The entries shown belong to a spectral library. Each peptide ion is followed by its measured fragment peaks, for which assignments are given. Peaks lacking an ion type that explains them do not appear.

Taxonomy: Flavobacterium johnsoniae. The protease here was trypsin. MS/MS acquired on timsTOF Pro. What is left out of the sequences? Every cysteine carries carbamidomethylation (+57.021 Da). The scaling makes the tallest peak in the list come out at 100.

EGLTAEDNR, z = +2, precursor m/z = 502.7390
289.164 / 20.3 [y2]
383.193 / 12.3 [b4-H2O]
400.701 / 4.2 [y7-H2O++]
404.186 / 10.2 [y3]
515.219 / 7.8 [y4-H2O]
533.230 / 43.5 [y4]
604.272 / 66.9 [y5]
687.303 / 6.6 [y6-H2O]
705.317 / 100.0 [y6]
818.405 / 14.8 [y7]
875.420 / 16.6 [y8]
Chance of being right: 0.99

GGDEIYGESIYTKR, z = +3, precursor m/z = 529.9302
303.210 / 3.3 [y2]
340.148 / 3.0 [int. DEI-H2O]
350.135 / 6.5 [int. YGE]
358.163 / 8.0 [int. DEI]
359.123 / 4.6 [b4]
549.780 / 5.6 [y9-H2O++]
550.279 / 9.0 [y9-NH3++]
567.328 / 28.4 [y4]
606.825 / 4.2 [y10-NH3++]
615.342 / 4.4 [y10++]
670.855 / 15.1 [y11-H2O++]
737.358 / 3.5 [y12++]
767.439 / 22.5 [y6]
896.494 / 8.1 [y7]
935.498 / 7.5 [y8-H2O]
953.507 / 83.2 [y8]
1116.554 / 100.0 [y9]
Chance of being right: 0.99